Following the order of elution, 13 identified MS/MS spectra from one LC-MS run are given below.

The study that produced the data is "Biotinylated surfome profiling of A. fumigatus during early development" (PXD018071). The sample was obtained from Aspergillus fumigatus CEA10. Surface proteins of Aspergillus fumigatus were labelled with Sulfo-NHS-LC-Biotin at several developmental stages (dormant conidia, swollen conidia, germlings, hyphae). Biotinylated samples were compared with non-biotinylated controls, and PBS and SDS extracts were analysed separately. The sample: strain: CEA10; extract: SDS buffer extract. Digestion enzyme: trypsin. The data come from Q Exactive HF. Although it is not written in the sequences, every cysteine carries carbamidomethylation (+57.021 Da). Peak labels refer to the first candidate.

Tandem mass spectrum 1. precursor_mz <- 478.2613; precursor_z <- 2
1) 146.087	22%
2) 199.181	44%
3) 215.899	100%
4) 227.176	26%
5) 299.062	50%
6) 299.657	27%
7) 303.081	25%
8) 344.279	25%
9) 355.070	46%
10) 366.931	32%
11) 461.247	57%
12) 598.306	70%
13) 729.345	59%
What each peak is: {"y5": 598.306, "y6": 729.345, "y4": 461.247, "a2": 199.181, "y5^2": 299.657, "b2": 227.176}
Suggested sequence: LLMHAQSR (high)
PTMs: none
Theoretical neutral mass: 954.5069 Da
Precursor neutral mass: 954.508 Da

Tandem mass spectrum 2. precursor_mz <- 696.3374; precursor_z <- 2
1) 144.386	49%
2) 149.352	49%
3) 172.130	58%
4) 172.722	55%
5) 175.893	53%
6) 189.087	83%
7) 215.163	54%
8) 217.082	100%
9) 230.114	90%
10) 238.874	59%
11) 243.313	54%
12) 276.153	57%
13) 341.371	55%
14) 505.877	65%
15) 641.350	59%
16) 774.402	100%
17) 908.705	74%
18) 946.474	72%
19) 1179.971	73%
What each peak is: {"y7": 774.402, "b2": 217.082, "int. ATG": 230.114, "a2": 189.087, "y9": 946.474, "y2": 276.153}
Suggested sequence: SETQATGDLNVEK (high)
PTMs: none
Theoretical neutral mass: 1390.6576 Da
Precursor neutral mass: 1390.660 Da

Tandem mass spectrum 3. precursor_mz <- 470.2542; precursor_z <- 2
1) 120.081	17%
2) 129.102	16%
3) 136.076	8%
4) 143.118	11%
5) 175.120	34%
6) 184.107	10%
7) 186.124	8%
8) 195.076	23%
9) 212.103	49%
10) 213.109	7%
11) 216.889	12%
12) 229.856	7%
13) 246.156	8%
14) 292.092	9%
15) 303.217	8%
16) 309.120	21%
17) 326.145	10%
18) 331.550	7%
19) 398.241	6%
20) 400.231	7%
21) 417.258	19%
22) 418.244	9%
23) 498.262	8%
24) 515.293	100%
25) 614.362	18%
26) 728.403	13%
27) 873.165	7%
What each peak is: {"y5": 515.293, "b2": 212.103, "y1": 175.120, "b2-17": 195.076, "b3-17": 309.120, "y6": 614.362, "y7": 728.403, "b3": 326.145, "a2": 184.107, "y4": 418.244, "y5-17": 498.262, "y2": 246.156, "y4-18": 400.231}
Suggested sequence: NPNVPTAAR (very high)
PTMs: none
Theoretical neutral mass: 938.4934 Da
Precursor neutral mass: 938.494 Da

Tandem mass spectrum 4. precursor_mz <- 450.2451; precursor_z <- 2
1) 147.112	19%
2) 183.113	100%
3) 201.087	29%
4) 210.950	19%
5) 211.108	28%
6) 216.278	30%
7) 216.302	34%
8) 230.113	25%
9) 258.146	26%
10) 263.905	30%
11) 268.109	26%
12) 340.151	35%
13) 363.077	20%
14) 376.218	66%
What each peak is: {"a2": 183.113, "y3": 376.218, "b3": 340.151, "int. EA": 201.087, "b2": 211.108, "y2-17": 258.146, "int. TQ": 230.113, "y1": 147.112}
Suggested sequence: [-17.0265]-QVEAITQK (high)
PTMs: cyclisation to pyroglutamate on the N-terminus
Theoretical neutral mass: 898.4760 Da
Precursor neutral mass: 898.476 Da

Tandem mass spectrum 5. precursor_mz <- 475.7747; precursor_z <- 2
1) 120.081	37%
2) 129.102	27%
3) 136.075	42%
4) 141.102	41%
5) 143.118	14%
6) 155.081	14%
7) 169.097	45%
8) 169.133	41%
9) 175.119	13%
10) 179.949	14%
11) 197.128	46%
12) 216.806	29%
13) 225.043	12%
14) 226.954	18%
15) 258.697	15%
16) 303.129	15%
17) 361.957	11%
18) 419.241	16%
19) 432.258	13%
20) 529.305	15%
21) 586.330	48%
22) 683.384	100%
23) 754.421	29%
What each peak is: {"y7": 683.384, "y6": 586.330, "b2": 197.128, "int. PA": 169.097, "int. PA-28": 141.102, "a2": 169.133, "y8": 754.421, "y5": 529.305, "int. PG": 155.081, "y4": 432.258, "y1": 175.119}
Suggested sequence: VPAPGPLSGR (very high)
PTMs: none
Theoretical neutral mass: 949.5345 Da
Precursor neutral mass: 949.535 Da

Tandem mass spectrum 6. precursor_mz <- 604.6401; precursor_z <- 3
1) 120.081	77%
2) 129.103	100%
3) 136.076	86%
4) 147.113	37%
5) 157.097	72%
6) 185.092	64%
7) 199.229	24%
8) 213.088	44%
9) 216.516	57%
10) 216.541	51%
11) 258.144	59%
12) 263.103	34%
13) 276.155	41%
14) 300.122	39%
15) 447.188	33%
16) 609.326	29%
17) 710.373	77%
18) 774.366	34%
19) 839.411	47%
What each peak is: {"y1-18": 129.103, "Y immonium": 136.076, "y6": 710.373, "F immonium": 120.081, "a2": 157.097, "b2": 185.092, "y2-18": 258.144, "y7": 839.411, "int. PD": 213.088, "y2": 276.155, "b3": 300.122, "y1": 147.113, "int. DF": 263.103, "b4": 447.188, "y5": 609.326}
Suggested sequence: SPDFIKGEVETGYIEK (very high)
PTMs: none
Theoretical neutral mass: 1810.8989 Da
Precursor neutral mass: 1810.898 Da

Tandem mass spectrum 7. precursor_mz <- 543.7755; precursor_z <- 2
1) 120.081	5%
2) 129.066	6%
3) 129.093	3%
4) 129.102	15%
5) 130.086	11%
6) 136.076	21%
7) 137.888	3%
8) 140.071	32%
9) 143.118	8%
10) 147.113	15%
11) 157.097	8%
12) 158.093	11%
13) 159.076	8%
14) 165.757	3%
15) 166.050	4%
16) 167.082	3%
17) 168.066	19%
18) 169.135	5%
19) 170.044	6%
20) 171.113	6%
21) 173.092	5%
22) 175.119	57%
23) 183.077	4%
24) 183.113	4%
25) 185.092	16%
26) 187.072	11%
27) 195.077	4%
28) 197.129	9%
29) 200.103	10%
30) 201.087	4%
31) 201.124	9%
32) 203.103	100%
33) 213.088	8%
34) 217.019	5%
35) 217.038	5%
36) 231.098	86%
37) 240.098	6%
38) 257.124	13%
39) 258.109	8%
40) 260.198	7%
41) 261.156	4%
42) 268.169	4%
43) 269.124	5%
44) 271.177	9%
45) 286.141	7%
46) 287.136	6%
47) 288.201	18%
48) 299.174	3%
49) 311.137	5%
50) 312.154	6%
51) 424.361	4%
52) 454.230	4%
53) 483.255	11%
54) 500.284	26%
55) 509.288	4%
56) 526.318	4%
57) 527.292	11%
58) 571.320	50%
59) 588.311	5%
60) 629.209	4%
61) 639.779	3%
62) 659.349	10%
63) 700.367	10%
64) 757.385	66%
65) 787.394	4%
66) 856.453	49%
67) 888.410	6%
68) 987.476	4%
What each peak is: {"a2": 203.103, "b2": 231.098, "y7": 757.385, "y1": 175.119, "y5": 571.320, "y8": 856.453, "y4": 500.284, "int. VG-28": 129.102, "y1-17": 158.093, "y4-17": 483.255, "int. GE": 187.072, "y6": 700.367, "int. PV": 197.129, "int. GEA": 258.109, "int. VG": 157.097, "int. GE-28": 159.076, "b2-18": 213.088, "int. EVG": 286.141, "int. GEA-18": 240.098, "b3-18": 312.154, "y2-17": 287.136, "int. EA-28": 173.092, "int. PV-28": 169.135, "int. EA": 201.087, "int. EA-18": 183.077}
Suggested sequence: TEVGEAPVER (very high)
PTMs: none
Theoretical neutral mass: 1085.5353 Da
Precursor neutral mass: 1085.536 Da

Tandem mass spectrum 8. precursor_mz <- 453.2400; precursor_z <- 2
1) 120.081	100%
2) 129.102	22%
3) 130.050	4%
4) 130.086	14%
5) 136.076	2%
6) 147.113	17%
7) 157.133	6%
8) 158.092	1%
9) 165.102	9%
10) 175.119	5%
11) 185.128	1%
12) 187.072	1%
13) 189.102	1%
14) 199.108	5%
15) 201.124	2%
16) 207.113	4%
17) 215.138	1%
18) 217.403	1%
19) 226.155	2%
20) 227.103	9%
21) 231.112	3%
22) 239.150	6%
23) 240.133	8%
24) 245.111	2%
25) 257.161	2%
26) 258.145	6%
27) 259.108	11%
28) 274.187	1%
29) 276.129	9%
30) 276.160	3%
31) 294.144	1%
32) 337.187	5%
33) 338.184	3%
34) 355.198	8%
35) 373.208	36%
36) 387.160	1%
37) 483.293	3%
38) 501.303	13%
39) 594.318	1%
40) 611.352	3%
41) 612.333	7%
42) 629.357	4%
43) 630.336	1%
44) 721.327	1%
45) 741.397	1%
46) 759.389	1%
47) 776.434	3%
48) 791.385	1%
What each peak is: {"F immonium": 120.081, "y3": 373.208, "y1-18": 129.102, "y1": 147.113, "y1-17": 130.086, "y4": 501.303, "b2-18": 259.108, "int. PE": 227.103, "y3-18": 355.198, "y5-17": 612.333, "y2-18": 258.145, "int. PE-28": 199.108, "b1": 130.050, "y5": 629.357, "y4-18": 483.293, "y2": 276.160, "y5-18": 611.352, "y6": 776.434, "int. KP": 226.155, "int. QK": 257.161, "b3-18": 387.160, "b5": 630.336}
Suggested sequence: [+42.0106]-SFQKPEK (very high)
PTMs: acetylation on the N-terminus
Theoretical neutral mass: 904.4654 Da
Precursor neutral mass: 904.465 Da

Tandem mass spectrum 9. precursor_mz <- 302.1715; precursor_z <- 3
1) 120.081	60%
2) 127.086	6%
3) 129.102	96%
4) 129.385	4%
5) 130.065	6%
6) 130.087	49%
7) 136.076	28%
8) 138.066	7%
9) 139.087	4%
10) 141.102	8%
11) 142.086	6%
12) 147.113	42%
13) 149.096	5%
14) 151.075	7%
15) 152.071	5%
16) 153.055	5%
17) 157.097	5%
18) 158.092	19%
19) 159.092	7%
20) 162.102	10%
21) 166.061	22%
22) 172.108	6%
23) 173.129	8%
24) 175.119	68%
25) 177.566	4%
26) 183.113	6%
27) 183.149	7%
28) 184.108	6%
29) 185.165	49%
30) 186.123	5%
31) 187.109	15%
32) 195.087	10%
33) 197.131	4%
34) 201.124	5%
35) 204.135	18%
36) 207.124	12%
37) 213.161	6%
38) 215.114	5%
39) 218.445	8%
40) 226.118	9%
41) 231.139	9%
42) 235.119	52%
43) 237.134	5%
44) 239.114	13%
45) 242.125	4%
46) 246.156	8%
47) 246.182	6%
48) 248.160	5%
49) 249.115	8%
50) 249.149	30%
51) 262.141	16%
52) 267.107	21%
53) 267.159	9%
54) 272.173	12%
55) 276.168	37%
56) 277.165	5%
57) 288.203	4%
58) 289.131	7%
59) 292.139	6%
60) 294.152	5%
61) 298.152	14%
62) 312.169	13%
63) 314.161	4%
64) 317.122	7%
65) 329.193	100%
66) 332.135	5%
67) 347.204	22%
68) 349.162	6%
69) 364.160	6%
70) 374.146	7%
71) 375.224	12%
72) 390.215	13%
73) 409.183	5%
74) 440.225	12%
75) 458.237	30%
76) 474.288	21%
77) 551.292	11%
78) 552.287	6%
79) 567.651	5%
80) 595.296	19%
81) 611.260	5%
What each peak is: {"y3": 329.193, "y1": 175.119, "a2": 185.165, "y4": 458.237, "y5": 595.296, "y1-17": 158.092, "y5^2": 298.152, "y3-17": 312.169, "y4-18": 440.225, "b2": 213.161, "int. PHE": 364.160, "y2-17": 215.114}
Suggested sequence: IVPHEPGR (very high)
PTMs: none
Theoretical neutral mass: 903.4926 Da
Precursor neutral mass: 903.493 Da

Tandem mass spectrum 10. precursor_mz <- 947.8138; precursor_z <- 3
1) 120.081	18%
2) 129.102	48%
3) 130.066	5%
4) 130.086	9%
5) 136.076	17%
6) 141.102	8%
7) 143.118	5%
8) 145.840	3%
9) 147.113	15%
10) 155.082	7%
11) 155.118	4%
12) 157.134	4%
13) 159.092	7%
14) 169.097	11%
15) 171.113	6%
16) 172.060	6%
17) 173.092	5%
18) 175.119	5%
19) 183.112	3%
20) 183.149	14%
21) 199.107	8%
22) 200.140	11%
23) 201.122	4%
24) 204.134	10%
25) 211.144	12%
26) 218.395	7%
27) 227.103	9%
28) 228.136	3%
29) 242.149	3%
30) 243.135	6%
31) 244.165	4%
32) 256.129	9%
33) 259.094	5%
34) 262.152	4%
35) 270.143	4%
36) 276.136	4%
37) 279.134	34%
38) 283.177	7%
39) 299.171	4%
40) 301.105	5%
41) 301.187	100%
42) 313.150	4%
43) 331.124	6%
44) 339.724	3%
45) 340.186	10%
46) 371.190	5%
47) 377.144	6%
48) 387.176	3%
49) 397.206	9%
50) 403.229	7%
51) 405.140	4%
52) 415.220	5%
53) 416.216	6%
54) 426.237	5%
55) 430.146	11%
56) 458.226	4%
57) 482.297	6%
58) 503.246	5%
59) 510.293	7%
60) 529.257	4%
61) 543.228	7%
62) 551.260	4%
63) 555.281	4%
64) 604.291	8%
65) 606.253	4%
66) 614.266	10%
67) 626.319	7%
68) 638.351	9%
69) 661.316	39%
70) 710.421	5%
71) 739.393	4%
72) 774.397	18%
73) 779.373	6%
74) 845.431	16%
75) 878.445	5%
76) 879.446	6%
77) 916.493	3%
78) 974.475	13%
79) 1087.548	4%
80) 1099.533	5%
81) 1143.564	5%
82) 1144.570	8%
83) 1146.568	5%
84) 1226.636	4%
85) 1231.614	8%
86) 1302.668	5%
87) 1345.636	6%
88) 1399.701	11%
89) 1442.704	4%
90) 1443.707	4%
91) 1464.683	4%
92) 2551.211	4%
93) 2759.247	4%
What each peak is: {"y3": 301.187, "y1-18": 129.102, "y7": 661.316, "y8": 774.397, "F immonium": 120.081, "y9": 845.431, "y1": 147.113, "y10": 974.475, "int. PA": 169.097, "y15": 1399.701, "b2": 200.140, "y2": 204.134, "int. PEL": 340.186, "y1-17": 130.086, "int. PE": 227.103, "int. PELGIQ": 638.351, "int. PELG": 397.206, "int. PAS": 256.129, "int. TP": 199.107, "int. PA-28": 141.102, "y12": 1144.570, "y6": 604.291, "y13": 1231.614, "y3-18": 283.177, "int. PG": 155.082, "int. PELGI": 510.293, "y4": 416.216, "int. LG": 171.113, "int. EL": 243.135, "int. GGDT": 331.124, "y14": 1302.668, "y25-17^2": 1143.564, "int. GLEA": 371.190, "y5": 503.246, "b4": 426.237, "int. LG-28": 143.118, "int. GIQ": 299.171, "b15 M+1": 1443.707, "int. PASG": 313.150, "b15": 1442.704, "b13": 1226.636, "y11": 1087.548, "int. QF": 276.136, "int. TPA": 270.143, "int. PASGLE": 555.281, "b2-17": 183.112, "int. IQ": 242.149}
Suggested sequence: AKPELGIQFGAGGDTPASGLEAIGTSDPGK (very high)
PTMs: none
Theoretical neutral mass: 2840.4192 Da
Precursor neutral mass: 2840.420 Da

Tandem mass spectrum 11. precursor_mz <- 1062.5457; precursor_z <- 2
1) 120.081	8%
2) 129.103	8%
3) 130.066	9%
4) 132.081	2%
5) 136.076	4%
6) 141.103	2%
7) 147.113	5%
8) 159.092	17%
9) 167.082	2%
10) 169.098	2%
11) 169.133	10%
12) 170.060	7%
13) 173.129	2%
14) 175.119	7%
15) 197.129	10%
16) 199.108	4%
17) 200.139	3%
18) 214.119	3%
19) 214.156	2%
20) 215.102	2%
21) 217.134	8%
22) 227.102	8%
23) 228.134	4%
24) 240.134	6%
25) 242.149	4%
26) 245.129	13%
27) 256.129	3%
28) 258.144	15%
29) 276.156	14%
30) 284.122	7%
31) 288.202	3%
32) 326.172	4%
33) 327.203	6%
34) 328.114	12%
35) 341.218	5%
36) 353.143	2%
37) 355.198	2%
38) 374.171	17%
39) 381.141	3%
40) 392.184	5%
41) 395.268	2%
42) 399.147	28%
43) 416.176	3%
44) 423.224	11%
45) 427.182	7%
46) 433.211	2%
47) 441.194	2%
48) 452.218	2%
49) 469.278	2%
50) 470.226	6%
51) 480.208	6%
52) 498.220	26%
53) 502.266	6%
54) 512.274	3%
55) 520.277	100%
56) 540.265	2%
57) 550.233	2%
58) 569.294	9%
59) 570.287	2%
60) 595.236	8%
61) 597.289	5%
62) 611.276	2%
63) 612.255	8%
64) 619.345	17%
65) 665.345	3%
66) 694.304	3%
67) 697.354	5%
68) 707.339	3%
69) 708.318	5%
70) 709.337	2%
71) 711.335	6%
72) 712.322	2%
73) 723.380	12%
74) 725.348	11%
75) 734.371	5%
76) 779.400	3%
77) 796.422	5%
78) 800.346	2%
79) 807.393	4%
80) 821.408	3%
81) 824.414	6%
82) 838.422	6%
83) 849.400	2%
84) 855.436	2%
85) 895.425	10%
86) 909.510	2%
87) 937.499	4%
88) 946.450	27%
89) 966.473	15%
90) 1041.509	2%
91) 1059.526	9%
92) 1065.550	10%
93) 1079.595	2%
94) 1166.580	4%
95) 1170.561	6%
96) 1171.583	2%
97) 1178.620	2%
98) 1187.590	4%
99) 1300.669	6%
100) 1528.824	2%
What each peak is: {"y4": 520.277, "y8": 946.450, "b5": 498.220, "y5": 619.345, "int. PFE": 374.171, "y2-18": 258.144, "y2": 276.156, "int. PF": 245.129, "int. PDD": 328.114, "y3": 423.224, "b2": 197.129, "b10": 1065.550, "a2": 169.133, "a6": 569.294, "y9": 1059.526, "y1-18": 129.103, "int. PF-28": 217.134, "F immonium": 120.081, "int. PE": 227.102, "int. PEG": 284.122, "int. PDDV": 427.182, "a5": 470.226, "y10-17": 1170.561, "int. VNL": 327.203, "y4-18": 502.266, "b8": 824.414, "y11": 1300.669, "b5-18": 480.208, "b7": 711.335, "y6": 734.371, "a8": 796.422, "b6": 597.289, "int. NLL": 341.218, "y1": 147.113, "int. PE-28": 199.108, "b8-17": 807.393, "y10": 1187.590, "int. NL": 228.134, "b9": 937.499, "b3": 326.172, "int. LQ": 242.149, "int. VN": 214.119, "b7-17": 694.304, "int. NL-28": 200.139, "int. DV": 215.102, "y7": 849.400, "a9": 909.510, "int. NLLQ": 469.278, "int. LQ-28": 214.156}
Suggested sequence: VPEGDVNLLQLPDDVPFEK (very high)
PTMs: none
Theoretical neutral mass: 2123.0787 Da
Precursor neutral mass: 2123.077 Da

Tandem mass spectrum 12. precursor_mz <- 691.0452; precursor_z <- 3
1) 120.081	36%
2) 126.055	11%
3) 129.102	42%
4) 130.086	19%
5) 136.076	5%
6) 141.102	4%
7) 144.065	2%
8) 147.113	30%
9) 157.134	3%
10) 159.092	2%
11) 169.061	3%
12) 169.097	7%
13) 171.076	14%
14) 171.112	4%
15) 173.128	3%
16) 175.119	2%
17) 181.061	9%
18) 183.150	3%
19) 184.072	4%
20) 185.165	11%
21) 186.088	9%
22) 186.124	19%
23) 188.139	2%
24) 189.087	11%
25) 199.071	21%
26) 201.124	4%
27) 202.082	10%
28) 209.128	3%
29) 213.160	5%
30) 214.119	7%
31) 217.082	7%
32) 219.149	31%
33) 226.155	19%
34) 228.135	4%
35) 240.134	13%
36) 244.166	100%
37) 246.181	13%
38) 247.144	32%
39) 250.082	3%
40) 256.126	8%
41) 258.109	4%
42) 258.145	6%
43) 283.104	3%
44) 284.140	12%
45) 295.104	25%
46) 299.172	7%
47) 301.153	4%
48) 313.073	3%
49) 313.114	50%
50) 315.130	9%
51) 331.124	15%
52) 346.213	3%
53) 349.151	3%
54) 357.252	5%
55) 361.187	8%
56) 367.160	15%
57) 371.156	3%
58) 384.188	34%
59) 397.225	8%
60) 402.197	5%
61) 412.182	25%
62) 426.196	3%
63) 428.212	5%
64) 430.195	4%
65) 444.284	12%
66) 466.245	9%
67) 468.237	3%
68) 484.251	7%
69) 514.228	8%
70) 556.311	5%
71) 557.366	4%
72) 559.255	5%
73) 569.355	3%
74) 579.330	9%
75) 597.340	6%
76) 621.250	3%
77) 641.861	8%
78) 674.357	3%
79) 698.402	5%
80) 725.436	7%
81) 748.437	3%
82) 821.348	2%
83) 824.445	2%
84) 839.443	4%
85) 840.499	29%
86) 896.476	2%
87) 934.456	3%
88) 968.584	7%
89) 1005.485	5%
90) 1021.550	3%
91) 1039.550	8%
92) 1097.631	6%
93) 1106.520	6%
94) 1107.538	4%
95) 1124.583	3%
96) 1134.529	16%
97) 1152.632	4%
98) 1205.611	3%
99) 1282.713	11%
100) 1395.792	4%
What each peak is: {"y2": 244.166, "b3-18": 313.114, "y1-18": 129.102, "F immonium": 120.081, "int. VF": 247.144, "int. VF-28": 219.149, "y1": 147.113, "y7": 840.499, "b4-18": 412.182, "b2-18": 199.071, "y2-18": 226.155, "int. NV-28": 186.124, "y1-17": 130.086, "b3": 331.124, "int. EK-18": 240.134, "int. PW": 284.140, "y4": 444.284, "int. VI-28": 185.165, "y11": 1282.713, "a2": 189.087, "int. SN": 202.082, "int. GQE": 315.130, "int. GQ": 186.088, "int. PWI": 397.225, "int. NVF": 361.187, "y11^2": 641.861, "int. IGQ": 299.172, "int. NV": 214.119, "b2": 217.082, "int. PWIS": 484.251, "y6-18": 725.436, "y8": 968.584, "int. EK": 258.145, "int. PWISL": 597.340, "y9": 1097.631, "b5-18": 559.255, "y3": 357.252, "int. VI": 213.160, "a4": 402.197, "int. IGQE": 428.212, "y12^2": 698.402, "y12": 1395.792, "int. IS": 201.124, "b4": 430.195, "int. SN-18": 184.072, "int. IG": 171.112, "int. QE": 258.109, "y5": 557.366, "int. SNV": 301.153, "int. VFV": 346.213, "int. IS-28": 173.128, "W immonium": 159.092}
Suggested sequence: ESNVFVIGQEKPWISLPK (very high)
PTMs: none
Theoretical neutral mass: 2070.1150 Da
Precursor neutral mass: 2070.114 Da

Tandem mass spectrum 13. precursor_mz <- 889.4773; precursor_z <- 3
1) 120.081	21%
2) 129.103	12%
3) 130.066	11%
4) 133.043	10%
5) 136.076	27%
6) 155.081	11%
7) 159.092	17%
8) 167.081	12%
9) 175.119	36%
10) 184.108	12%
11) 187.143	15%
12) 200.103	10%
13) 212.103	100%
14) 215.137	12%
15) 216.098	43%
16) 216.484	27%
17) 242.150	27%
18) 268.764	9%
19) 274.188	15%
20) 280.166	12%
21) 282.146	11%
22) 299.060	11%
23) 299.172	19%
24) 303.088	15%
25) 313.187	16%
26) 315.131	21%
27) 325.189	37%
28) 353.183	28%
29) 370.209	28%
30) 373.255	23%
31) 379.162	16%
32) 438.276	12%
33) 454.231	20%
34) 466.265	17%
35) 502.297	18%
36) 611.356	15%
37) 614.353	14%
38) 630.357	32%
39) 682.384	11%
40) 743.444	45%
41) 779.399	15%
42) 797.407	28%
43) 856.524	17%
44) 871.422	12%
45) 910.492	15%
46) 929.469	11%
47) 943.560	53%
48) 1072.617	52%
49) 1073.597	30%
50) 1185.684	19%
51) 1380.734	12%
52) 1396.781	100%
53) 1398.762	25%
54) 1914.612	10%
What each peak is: {"y12": 1396.781, "int. PN": 212.103, "y8": 943.560, "y6": 743.444, "int. PNI": 325.189, "y1": 175.119, "y5": 630.357, "b8": 797.407, "b4-17": 353.183, "b4": 370.209, "int. IQ": 242.150, "y3": 373.255, "int. QAD": 315.131, "int. PNIE": 454.231, "b3": 299.172, "y10": 1185.684, "y4": 502.297, "b5-17": 466.265, "y7": 856.524, "int. AIQ": 313.187, "b8-18": 779.399, "y2": 274.188, "int. LT-28": 187.143, "b9": 910.492, "b6": 611.356, "int. PN-28": 184.108, "int. LT": 215.137, "b3-17": 282.146, "b7": 682.384, "C(cam) immonium": 133.043, "b2": 200.103}
Suggested sequence: QAVAIQADLTCVPNIESLIQEVVR (very high)
PTMs: only the fixed ones
Theoretical neutral mass: 2665.4109 Da
Precursor neutral mass: 2665.410 Da